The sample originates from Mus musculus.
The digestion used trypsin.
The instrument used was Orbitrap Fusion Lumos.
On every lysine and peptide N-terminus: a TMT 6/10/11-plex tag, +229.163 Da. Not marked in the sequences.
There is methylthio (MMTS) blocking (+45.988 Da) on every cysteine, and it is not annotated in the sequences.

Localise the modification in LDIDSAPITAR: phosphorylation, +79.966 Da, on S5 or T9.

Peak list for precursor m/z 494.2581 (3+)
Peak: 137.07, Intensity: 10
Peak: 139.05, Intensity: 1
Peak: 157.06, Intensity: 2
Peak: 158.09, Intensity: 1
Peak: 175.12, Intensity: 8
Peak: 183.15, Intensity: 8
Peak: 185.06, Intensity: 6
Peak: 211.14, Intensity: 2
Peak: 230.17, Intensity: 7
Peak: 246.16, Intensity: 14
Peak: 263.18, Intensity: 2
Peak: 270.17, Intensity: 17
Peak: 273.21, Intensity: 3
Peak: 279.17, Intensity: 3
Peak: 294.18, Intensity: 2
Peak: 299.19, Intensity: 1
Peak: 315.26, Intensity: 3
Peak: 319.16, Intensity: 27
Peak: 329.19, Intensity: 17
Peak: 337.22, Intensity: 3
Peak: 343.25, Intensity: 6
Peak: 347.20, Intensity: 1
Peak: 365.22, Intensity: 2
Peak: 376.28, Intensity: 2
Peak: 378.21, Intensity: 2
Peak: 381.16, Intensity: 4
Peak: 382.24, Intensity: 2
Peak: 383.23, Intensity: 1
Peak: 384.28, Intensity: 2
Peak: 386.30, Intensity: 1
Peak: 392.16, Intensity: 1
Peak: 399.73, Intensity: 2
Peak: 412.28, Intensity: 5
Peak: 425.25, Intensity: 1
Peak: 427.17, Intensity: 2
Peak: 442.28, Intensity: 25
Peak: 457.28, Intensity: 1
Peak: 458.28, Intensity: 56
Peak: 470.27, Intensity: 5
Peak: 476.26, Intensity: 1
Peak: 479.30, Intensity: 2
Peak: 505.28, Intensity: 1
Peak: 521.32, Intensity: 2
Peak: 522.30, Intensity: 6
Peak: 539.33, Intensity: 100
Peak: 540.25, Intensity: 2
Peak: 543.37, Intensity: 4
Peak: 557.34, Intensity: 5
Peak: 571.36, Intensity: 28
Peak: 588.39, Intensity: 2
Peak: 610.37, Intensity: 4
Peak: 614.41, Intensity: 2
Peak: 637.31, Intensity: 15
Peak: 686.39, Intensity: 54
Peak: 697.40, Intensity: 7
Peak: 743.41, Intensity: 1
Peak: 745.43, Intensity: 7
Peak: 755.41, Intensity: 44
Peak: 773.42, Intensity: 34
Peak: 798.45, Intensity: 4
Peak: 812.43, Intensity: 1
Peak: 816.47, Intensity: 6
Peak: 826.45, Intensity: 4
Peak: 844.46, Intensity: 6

The observation of y5++ at 319.16, y5+ at 637.31 and b5+ at 773.42 is consistent with T9 and inconsistent with S5. Modified at T9: LDIDSAPIT[Phospho]AR.

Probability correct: 0.99
Peak labels: y1+ (175.12), y2+ (246.16), y3+ (427.17), y4+ (540.25), y5+ (637.31), y5++ (319.16), b1+ (343.25), b2+ (458.28), b3+ (571.36), b4+ (686.39), b5+ (773.42), b6+ (844.46), y1-NH3+ (158.09), y3-H3PO4+ (329.19), y4-H3PO4+ (442.28), y5-H3PO4+ (539.33), y5-H3PO4++ (270.17), y6-H3PO4+ (610.37), y7-H3PO4+ (697.40), y8-H3PO4+ (812.43), b5-H2O+ (755.41), b6-H2O+ (826.45), a1+ (315.26), a3+ (543.37), a5+ (745.43), a6+ (816.47), int(PI-CO) (183.15), int(PI) (211.14), int(PIT[Phospho]) (392.16), intact tag (230.17)